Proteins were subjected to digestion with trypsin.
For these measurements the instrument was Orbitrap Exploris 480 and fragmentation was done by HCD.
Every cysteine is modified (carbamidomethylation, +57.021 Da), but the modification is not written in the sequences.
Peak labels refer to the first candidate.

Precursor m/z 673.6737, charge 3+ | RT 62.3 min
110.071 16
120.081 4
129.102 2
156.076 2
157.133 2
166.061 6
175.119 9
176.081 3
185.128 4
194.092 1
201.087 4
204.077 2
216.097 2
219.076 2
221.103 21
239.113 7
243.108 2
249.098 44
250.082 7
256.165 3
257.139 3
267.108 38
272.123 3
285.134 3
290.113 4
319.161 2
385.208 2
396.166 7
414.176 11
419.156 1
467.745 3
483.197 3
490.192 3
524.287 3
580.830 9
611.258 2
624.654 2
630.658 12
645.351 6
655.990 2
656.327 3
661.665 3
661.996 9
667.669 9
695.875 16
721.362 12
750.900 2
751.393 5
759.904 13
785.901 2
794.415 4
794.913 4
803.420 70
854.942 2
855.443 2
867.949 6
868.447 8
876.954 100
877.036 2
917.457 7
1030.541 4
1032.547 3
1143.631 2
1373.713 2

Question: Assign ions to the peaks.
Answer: H immonium at 110.07, F immonium at 120.08, y1 at 175.12, int(SQ) at 216.10, a2 at 239.11, b2-18 at 249.10, int(HF-28) at 257.14, b2 at 267.11, int(HF) at 285.13, b3-18 at 396.17, b3 at 414.18, y8^2 at 467.75, b4-18 at 483.20, y9^2 at 524.29, y10^2 at 580.83, b5-18 at 611.26, y16^3 at 630.66, y11^2 at 645.35, parent-18^3 at 667.67, y12^2 at 695.88, y6 at 721.36, y13-18^2 at 750.90, y13-17^2 at 751.39, y13^2 at 759.90, y14-18^2 at 794.42, y14-17^2 at 794.91, y14^2 at 803.42, y15-18^2 at 867.95, y15-17^2 at 868.45, y15^2 at 876.95, y8-17 at 917.46, y9-17 at 1030.54, y10-17 at 1143.63, y12-17 at 1373.71

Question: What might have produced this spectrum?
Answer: EHFSQTELLGRPYGTQR
Confidence: almost certain, 99%